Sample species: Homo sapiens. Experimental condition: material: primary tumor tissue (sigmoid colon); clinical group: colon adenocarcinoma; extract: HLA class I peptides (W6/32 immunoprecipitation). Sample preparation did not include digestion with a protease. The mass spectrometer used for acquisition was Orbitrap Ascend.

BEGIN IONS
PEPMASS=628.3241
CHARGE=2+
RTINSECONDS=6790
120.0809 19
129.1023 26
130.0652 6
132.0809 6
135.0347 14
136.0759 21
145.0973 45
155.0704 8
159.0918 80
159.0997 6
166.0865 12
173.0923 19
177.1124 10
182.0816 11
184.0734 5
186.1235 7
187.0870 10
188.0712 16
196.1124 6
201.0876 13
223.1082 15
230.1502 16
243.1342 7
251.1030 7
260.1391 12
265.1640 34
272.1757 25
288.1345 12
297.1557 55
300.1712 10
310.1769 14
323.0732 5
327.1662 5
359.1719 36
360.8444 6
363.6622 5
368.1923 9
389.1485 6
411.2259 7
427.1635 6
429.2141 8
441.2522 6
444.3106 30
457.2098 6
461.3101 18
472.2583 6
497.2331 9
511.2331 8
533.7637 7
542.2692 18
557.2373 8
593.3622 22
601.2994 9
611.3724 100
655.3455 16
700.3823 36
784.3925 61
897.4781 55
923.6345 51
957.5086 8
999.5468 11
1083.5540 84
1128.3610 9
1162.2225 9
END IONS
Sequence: TAWLEIMTKY 99%
Formula: C59H90N12O16S; Calculated monoisotopic mass: 1254.6318 Da; Explained intensity: 41%; Bonds covered: 8 of 9; Precursor neutral mass: 1254.634 Da
Fragment assignments:
imm Y: 136.0759
a2: 145.0973
imm W: 159.0918
b2: 173.0923
y1: 182.0816
y2: 310.1769
b3: 359.1719
y3: 411.2259
internal WLE: 429.2141
b4: 472.2583
y8-17^2: 533.7637
y4: 542.2692
b5: 601.2994
y5: 655.3455
y6: 784.3925
y7: 897.4781
y8: 1083.5540